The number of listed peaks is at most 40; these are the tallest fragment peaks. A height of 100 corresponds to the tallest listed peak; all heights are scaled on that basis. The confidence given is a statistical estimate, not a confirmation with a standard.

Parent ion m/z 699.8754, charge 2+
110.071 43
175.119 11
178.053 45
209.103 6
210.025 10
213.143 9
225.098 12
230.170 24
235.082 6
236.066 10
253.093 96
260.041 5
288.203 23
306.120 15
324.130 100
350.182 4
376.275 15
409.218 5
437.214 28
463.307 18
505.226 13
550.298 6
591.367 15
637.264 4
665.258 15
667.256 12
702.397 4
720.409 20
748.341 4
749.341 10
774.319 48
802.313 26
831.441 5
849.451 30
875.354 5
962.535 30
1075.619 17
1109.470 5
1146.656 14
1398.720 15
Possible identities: {"DHALLEEQSK(tmt)": "near certain"}
Mods: a TMT 6/10/11-plex tag on K10
Explained intensity: 65%
Bonds covered: 8 of 9
Source protein: Alpha-actinin-4 (ACTN4, O43707)
Position in protein: 634-643
Protein's organism: Homo sapiens
Observed mass: 1397.736 Da
Residues the ladder does not order: D1-H2
Fragment annotation:
376.275  y1
463.307  y2
591.367  y3
720.409  y4
849.451  y5
962.535  y6
1075.619  y7
1146.656  y8
253.093  b2
324.130  b3
437.214  b4
550.298  b5
702.397  y4-H2O
831.441  y5-H2O
235.082  b2-H2O
306.120  b3-H2O
225.098  a2
409.218  a4
209.103  int HA
110.071  immonium H
230.170  cleaved tag

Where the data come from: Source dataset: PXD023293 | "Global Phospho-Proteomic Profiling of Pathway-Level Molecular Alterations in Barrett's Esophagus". Taxonomy: Homo sapiens. The sample: material: esophageal biopsy; multiplexed: Barrett's esophagus, paired adjacent normal and non-Barrett's control biopsies. The digest was prepared with trypsin. The mass spectrometer was Q Exactive HF-X. Fragments with a clear isotope pattern were recalculated as singly charged ions.